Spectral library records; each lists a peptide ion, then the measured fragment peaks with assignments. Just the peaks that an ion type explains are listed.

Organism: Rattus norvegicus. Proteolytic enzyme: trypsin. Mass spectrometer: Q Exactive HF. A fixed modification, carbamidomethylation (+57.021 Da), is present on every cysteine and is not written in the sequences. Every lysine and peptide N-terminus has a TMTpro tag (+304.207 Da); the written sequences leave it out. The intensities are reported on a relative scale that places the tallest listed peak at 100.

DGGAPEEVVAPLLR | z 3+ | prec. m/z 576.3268
158.0923 2 y1-NH3
169.0970 2 int(AP)
171.1491 2 int(VV-CO)
175.1188 15 y1
183.1491 5 int(PL-CO)
199.1076 10 int(PE-CO)
199.1440 2 int(VV)
201.1232 3 int(EV-CO)
211.1440 6 int(PL)
227.1025 23 int(PE)
229.1182 1 int(EV)
249.6734 5 y4²⁺
259.0923 2 int(EE)
271.1763 3 y2-NH3
282.1811 2 int(APL)
288.2029 2 y2
305.2143 4 tag ion
324.2279 3 int(PLL)
338.1355 3 int(PEE-H2O)
356.1452 26 int(PEE)
401.2868 2 y3
420.2412 5 b1
455.2135 3 int(PEEV)
477.2623 2 b2
481.3132 9 y4-NH3
498.3397 31 y4
506.2897 2 a3
534.2842 22 b3
552.3488 3 y5-NH3
569.3767 40 y5
605.3212 100 b4
668.4453 64 y6
702.3738 3 b5
767.5134 26 y7
803.4213 3 a6
831.4165 25 b6
878.5460 3 y8-H2O
896.5557 24 y8
932.4631 4 a7
942.4501 1 b7-H2O
960.4589 36 b7
1007.5886 6 y9-H2O
1025.5981 13 y9
1059.5282 5 b8
1104.6398 2 y10-H2O
1122.6523 2 y10
ID confidence: 99%

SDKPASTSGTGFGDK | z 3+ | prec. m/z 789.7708
305.2141 50 tag ion
392.2458 16 b1
451.3193 100 y1
507.2728 89 b2
566.3459 23 y2
623.3677 75 y3
770.4364 30 y4
809.4425 8 y5-H2O
827.4575 70 y5
911.5795 14 a3
928.5056 29 y6
939.5745 80 b3
985.5264 52 y7
1072.5588 59 y8
1079.6694 17 a5
1107.6655 47 b5
1166.6997 9 a6
1173.6074 28 y9
1194.6964 44 b6
1260.6396 38 y10
1267.7474 14 a7
1277.7352 14 b7-H2O
1295.7448 33 b7
1331.6738 11 y11
1354.7805 10 a8
1364.7654 10 b8-H2O
1382.7764 32 b8
1410.7170 20 y12-H2O
1421.7858 9 b9-H2O
1428.7284 93 y12
1439.7983 40 b9
1512.8507 22 a10
1540.8470 48 b10
1597.8654 51 b11
1716.9393 25 a12
1744.9355 34 b12
1801.9551 12 b13
1861.0291 85 y13
1916.9832 63 b14
1976.0594 15 y14
ID confidence: 99%